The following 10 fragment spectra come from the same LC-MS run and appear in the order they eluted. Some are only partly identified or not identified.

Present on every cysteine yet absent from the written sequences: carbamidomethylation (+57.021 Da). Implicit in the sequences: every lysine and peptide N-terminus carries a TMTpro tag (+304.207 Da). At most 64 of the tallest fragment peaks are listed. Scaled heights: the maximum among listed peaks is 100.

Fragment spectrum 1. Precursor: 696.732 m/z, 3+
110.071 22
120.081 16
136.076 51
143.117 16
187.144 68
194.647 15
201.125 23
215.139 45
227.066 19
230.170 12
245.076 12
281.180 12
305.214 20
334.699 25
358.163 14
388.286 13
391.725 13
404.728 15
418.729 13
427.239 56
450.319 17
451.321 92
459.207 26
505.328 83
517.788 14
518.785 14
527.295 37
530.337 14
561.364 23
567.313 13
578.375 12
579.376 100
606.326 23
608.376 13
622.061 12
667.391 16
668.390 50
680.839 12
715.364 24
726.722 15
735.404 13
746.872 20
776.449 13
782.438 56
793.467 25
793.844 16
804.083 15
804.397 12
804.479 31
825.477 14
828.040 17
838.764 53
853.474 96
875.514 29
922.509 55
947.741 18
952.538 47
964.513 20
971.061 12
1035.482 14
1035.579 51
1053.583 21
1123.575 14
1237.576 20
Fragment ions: imm(Y) (136.08), int TI-CO (187.14), int VT (201.13), int TI (215.14), int ED-H2O (227.07), int ED (245.08), whole tag (305.21), y1 (451.32), int TIED (459.21), b2 (505.33), y2-H2O (561.36), y2 (579.38), b3 (668.39), y4-NH3 (776.45), b4 (782.44), y4 (793.47), a5 (825.48), b5 (853.47), y5 (922.51), b6 (952.54), b7-H2O (1035.58), b7 (1053.58)
Matches: {"SLYNAVTIEDVQK": "99%"}
Intensity explained: 56%; Backbone bonds with an ion: 10 of 12; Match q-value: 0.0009; Order not fixed by the main ion series: S1-L2, D10-V11

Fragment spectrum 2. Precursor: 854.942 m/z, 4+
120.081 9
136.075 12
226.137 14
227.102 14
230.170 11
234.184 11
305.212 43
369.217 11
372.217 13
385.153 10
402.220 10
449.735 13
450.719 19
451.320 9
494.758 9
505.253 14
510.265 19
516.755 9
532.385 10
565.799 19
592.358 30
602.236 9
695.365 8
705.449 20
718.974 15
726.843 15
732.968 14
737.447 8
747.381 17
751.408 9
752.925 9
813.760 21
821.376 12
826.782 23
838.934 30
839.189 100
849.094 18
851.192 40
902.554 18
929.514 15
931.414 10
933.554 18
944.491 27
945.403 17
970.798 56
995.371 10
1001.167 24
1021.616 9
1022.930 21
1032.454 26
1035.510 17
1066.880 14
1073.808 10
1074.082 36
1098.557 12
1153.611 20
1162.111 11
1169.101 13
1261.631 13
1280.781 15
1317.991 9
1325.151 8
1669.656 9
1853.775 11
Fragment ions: whole tag (305.21), y4 (505.25), b3 (592.36), b4 (705.45), b8(2+) (732.97), y6 (747.38), b6 (933.55), b15-NH3(2+) (1153.61), b15(2+) (1162.11)
Matches: {"SSILLDVKPWDDETDM[+15.9949]AQLEACVR isolated at M+1": "70%"}

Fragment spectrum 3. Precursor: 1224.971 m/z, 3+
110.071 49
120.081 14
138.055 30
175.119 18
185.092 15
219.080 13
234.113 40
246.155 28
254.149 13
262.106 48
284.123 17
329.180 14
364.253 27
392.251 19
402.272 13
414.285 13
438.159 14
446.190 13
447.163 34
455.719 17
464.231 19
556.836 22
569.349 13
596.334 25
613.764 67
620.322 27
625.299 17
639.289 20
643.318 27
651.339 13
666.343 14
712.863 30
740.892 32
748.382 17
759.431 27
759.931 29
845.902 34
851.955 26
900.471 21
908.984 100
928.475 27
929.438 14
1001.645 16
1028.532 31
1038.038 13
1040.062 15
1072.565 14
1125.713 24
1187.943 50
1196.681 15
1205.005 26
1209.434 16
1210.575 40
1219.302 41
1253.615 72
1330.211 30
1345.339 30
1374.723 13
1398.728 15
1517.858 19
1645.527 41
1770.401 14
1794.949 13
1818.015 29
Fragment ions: imm(F) (120.08), int SIQ (329.18), a1 (364.25), b1 (392.25), y7-H2O(2+) (556.84), b3 (651.34), y12(2+) (759.43), y12(2+) isotope (759.93), y14-NH3(2+) (851.96), y15-NH3(2+) (900.47), y15(2+) (908.98), y6 (1001.65), y17-H2O(2+) (1028.53), b10 (1398.73), y12 (1517.86)
Matches: {"SQMEFSISALSIQEPSN[+0.9840]GTAASEPRPLSK isolated at M+1": "30%"}

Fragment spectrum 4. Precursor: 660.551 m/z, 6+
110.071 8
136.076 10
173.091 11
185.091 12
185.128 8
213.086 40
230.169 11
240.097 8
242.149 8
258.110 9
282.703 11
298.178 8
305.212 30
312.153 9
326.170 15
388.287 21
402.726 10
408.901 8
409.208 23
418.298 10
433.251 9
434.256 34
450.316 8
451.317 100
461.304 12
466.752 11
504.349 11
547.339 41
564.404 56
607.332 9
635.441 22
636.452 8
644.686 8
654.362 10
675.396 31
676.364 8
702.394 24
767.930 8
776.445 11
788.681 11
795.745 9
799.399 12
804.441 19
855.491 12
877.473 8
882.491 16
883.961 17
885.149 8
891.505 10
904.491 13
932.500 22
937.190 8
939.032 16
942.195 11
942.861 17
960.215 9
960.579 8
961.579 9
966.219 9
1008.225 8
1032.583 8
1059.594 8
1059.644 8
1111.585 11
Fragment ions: imm(H) (110.07), y2(2+) (282.70), whole tag (305.21), int PDL (326.17), b1 (434.26), y1 (451.32), b2 (547.34), y2 (564.40), y3 (635.44), b3 (675.40), a4 (776.45), b4 (804.44), b5 (932.50), b19(3+) (942.20), b16(2+) (1111.59)
Matches: {"ELQEQLARQ[+0.9840]QVHVELDVAKPDLTAALK isolated at M+2": "45%", "ELQEQLARQQ[+0.9840]VHVELDVAKPDLTAALK isolated at M+2": "40%"}

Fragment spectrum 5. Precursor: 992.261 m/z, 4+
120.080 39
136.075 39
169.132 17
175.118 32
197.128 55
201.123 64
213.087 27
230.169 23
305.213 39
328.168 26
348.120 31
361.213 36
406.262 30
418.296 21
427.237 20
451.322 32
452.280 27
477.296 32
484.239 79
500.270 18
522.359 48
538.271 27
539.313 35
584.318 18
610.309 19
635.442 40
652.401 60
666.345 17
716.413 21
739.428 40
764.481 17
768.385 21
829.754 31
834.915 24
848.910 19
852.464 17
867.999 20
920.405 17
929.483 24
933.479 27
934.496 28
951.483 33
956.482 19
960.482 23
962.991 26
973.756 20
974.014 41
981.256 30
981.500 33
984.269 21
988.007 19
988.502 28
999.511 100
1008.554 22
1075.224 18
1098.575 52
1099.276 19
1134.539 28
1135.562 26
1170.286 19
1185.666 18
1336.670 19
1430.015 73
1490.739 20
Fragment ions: imm(F) (120.08), whole tag (305.21), int SME (348.12), y1 (451.32), y2 (522.36), b2 (539.31), y3 (635.44), b3 (652.40), b4 (739.43), y4 (764.48), b5-H2O (852.46), b6-H2O (981.50), b6 (999.51), y6 (1008.55), b7 (1098.58), y10 (1490.74)
Matches: {"SFISMEVPVM[+15.9949]VVN[+0.9840]GKDDMHDVEDELAK isolated at M+2": "90%"}
Intensity explained: 32%; Backbone bonds with an ion: 11 of 26; Order not fixed by the main ion series: S1-F2, M5-E6, P8-D17, M18-V21, E22-D23

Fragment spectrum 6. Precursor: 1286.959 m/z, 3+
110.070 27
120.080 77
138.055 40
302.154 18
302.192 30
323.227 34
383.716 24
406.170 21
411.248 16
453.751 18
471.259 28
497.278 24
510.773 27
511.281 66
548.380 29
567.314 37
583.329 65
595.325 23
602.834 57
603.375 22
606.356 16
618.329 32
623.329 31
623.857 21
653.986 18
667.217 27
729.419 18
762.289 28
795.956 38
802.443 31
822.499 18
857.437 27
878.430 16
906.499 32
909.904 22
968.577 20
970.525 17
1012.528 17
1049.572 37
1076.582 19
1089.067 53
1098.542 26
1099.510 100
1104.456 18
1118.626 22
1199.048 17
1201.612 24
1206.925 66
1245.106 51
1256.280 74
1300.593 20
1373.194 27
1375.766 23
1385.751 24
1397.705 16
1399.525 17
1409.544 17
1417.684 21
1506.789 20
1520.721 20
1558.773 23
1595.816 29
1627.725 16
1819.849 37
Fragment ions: imm(H) (110.07), imm(F) (120.08), b5(2+) (453.75), b6(2+) (510.77), b7(2+) (567.31), y5 (583.33), b8(2+) (602.83), b5 (906.50), y11 (1201.61), y13 (1417.68), b26-NH3(2+) (1520.72)
Matches: {"TYSHLNIAGLVGSIDNDFCGTDMTIGTDSALHR isolated at M+3": "60%"}

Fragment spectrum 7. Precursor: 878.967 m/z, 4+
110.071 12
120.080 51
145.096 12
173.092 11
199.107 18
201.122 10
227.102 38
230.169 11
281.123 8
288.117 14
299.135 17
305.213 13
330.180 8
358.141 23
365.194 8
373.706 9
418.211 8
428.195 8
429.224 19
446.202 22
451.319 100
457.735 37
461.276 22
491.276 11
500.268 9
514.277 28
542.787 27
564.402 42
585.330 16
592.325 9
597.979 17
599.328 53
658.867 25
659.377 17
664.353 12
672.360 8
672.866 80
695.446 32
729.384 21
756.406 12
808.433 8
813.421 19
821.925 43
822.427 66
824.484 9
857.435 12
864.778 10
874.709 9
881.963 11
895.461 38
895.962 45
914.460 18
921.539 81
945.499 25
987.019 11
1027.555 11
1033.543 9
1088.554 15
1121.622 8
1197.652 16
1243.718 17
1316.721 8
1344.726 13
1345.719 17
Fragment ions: imm(H) (110.07), imm(F) (120.08), int TA-CO (145.10), int TA (173.09), int EP-CO (199.11), int VT (201.12), int EP (227.10), int PSN-H2O (281.12), int TAD (288.12), int PSN (299.14), whole tag (305.21), int PEM (358.14), b4(2+) (365.19), b5(2+) (429.22), int FPSN (446.20), y1 (451.32), b6(2+) (457.74), y5(2+) (461.28), b2 (491.28), b7(2+) (514.28), b8(2+) (542.79), y2 (564.40), b3 (592.33), b9(2+) (599.33), y9-H2O(2+) (659.38), b10-NH3(2+) (664.35), b10(2+) (672.87), y3 (695.45), b4 (729.38), b13-NH3(2+) (813.42), b13(2+) (821.93), b13(2+) isotope (822.43), y4 (824.48), b5 (857.44), b14(2+) (895.46), b14(2+) isotope (895.96), b6 (914.46), y5 (921.54), b16-NH3(2+) (987.02), b7 (1027.56), y6-NH3 (1033.54), b18(2+) (1088.55), y7 (1121.62), b9 (1197.65), a10 (1316.72), b10 (1344.73), b10 isotope (1345.72)
Matches: {"GETHQGIGLFPSNFVTADLTAEPEMIK isolated at M+2": "99%"}
Intensity explained: 85%; Backbone bonds with an ion: 18 of 26; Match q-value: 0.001; Order not fixed by the main ion series: G1-E2, P11-N13, V15-D18, L19-T20, A21-E22

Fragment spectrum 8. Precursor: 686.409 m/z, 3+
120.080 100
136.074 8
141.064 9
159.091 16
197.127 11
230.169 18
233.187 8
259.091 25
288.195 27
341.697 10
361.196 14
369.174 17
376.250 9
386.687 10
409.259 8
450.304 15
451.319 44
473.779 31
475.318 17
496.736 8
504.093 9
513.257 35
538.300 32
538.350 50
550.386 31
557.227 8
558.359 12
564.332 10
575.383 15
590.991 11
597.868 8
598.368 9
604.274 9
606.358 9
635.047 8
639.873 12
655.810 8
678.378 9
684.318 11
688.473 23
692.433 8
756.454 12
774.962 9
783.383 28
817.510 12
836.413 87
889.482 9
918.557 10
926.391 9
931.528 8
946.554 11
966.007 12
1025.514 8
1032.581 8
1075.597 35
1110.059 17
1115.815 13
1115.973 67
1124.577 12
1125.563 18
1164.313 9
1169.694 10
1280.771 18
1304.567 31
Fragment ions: imm(Y) (136.07), y1 (451.32), y2 (550.39), y3-H2O (688.47), y10-NH3(2+) (774.96), b4 (783.38), b6 (1025.51), b7 (1124.58)
Matches: {"DAYELEVLLRVK isolated at M+1": "60%"}

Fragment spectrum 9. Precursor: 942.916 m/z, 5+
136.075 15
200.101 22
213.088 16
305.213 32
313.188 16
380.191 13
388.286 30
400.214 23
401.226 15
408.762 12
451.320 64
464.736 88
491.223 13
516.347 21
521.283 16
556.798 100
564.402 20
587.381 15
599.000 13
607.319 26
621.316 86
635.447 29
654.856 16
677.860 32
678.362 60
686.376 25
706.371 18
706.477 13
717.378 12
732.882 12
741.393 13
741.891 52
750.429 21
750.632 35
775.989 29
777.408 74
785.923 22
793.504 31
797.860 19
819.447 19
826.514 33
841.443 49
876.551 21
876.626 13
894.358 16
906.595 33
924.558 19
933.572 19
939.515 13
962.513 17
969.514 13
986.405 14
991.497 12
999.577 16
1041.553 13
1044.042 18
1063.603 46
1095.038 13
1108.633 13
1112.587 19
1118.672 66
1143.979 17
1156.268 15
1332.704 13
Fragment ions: imm(Y) (136.08), int QA (200.10), int PD (213.09), whole tag (305.21), int LQA (313.19), b4(2+) (400.21), y1 (451.32), b5(2+) (464.74), int QYAQ (491.22), b6(2+) (521.28), b7(2+) (556.80), y2 (564.40), b8(2+) (621.32), y3 (635.45), b9(2+) (677.86), b9(2+) isotope (678.36), y4 (706.48), b10-H2O(2+) (732.88), b10(2+) (741.89), y9(2+) (775.99), b11(2+) (777.41), y5 (793.50), y10(2+) (826.51), b12(2+) (841.44), y6 (906.60), y12-H2O(2+) (924.56), b6 (1041.55), y14(2+) (1063.60), b7 (1112.59), y8 (1118.67)
Matches: {"VHEEEIAELQAQIQYAQISVEMDVTKPDLSAALK isolated at M+1": "95%"}
Intensity explained: 66%; Backbone bonds with an ion: 19 of 33; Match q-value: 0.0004; Order not fixed by the main ion series: V1-E4, I13-V20, E21-V24, P27-D28

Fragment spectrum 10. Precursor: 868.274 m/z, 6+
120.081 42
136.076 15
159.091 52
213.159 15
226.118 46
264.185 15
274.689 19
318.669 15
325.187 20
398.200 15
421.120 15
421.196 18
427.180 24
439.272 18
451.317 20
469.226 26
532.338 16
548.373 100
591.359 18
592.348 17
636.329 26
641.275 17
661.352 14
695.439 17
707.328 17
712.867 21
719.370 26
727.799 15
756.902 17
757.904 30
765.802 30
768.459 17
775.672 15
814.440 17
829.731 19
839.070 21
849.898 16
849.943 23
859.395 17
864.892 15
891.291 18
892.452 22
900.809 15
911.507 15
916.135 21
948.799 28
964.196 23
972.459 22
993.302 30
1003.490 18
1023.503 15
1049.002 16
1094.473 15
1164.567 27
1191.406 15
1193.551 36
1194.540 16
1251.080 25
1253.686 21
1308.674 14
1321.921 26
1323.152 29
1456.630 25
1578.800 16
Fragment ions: imm(F) (120.08), imm(Y) (136.08), imm(W) (159.09), y2(2+) (274.69), int VPQ (325.19), int PDVD (427.18), y1 (451.32), int PEEI (469.23), y2 (548.37), b3 (636.33), y3 (695.44), int PEEIIH (719.37), b5 (892.45), b8 (1193.55)
Matches: {"EAMQQADDWLGVPQVITPEEIIHPDVDEHSVMTYLSQFPK isolated at M+3": "40%", "EAMQQADDWLGVPQVITPEEIIHPDVDEHSVMTYLSQ[+0.9840]FPK isolated at M+2": "15%"}
Either deamidation, or the instrument picked a heavier isotope.

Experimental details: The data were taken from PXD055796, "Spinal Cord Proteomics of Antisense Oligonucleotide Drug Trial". Species of origin: Homo sapiens. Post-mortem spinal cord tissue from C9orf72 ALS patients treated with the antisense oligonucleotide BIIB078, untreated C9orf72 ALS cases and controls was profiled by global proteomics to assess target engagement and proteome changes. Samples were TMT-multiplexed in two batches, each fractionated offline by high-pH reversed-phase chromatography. Recorded for this sample: run type: fraction series; material: spinal cord tissue; extract: high-pH reversed-phase peptide fraction; fraction: 87. The peptides come from proteins digested with trypsin. Instrument and fragmentation method: Orbitrap Astral, HCD.